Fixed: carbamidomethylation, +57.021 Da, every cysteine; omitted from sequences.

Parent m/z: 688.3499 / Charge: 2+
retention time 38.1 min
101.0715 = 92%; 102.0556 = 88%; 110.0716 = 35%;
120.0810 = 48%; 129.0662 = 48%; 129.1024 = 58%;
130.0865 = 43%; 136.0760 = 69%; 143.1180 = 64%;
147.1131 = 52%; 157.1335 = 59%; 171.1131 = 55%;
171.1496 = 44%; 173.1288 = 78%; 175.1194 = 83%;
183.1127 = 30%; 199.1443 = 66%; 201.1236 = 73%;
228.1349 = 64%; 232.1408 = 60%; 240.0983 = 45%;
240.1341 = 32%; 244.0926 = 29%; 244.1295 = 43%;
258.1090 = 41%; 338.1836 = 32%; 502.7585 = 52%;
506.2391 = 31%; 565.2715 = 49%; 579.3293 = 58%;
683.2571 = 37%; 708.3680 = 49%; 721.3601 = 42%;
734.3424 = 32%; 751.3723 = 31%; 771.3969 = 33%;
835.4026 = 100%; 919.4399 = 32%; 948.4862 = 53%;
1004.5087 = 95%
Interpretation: LSGNPGVDVNEFK (prob. 0.90)
PTMs: none | Calculated mass: 1374.6779 Da | Mass error: +5.3 ppm | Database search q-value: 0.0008 | Observed mass: 1374.685 Da | Order not shown by the fragments: L1-S2, G3-N4, P5-V7, D8-F12
Peaks accounted for:
- y9, 1004.5087
- imm(E), 102.0556
- a2, 173.1288
- b2, 201.1236
- y1-H2O, 129.1024
- y1, 147.1131
- y9++, 502.7585
- imm(F), 120.0810
- y1-NH3, 130.0865
- b3-H2O, 240.1341
- y6-NH3, 734.3424
- y6, 751.3723
- b2-H2O, 183.1127

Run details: The digestion used trypsin. Precursors were fragmented using HCD.